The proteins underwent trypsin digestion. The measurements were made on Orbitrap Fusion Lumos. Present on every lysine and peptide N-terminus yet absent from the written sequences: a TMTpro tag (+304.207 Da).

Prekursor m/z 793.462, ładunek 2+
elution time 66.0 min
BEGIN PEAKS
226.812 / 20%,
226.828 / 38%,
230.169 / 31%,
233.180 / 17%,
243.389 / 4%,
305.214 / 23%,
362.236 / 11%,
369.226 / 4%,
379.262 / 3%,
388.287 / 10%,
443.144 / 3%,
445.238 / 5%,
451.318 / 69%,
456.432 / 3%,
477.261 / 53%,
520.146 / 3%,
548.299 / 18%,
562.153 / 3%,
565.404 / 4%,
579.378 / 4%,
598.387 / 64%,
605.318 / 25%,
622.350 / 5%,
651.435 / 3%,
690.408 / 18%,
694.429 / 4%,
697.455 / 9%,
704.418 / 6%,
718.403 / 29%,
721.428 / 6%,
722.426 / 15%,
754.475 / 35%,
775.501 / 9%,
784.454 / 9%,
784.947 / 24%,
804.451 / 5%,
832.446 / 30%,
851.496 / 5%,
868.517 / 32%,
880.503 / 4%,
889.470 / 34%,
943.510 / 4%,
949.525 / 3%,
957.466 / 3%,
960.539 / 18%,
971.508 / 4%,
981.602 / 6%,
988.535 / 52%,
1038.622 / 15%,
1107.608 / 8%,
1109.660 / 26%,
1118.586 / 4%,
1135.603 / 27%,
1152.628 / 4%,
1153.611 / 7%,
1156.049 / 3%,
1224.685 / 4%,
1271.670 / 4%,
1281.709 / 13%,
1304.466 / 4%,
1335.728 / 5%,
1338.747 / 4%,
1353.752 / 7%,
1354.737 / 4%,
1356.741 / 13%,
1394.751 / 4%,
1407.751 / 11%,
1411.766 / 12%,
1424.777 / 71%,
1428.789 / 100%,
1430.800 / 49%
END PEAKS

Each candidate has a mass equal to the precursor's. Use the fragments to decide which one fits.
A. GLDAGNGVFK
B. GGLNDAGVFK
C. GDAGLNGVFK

GDAGLNGVFK, candidate C. Matched b and y ions per candidate: 12 for A, 10 for B and 18 for C.

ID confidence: 99%
Fragment annotation:
305.214,intact tag
362.236,b1
451.318,y1
477.261,b2
548.299,b3
598.387,y2
605.318,b4
690.408,a5
697.455,y3
718.403,b5
754.475,y4
784.454,p-H2O²⁺
784.947,p-NH3²⁺
804.451,a6
832.446,b6
851.496,y5-NH3
868.517,y5
889.470,b7
960.539,a8
971.508,b8-NH3
981.602,y6
988.535,b8
1038.622,y7
1107.608,a9
1109.660,y8
1118.586,b9-NH3
1135.603,b9
1224.685,y9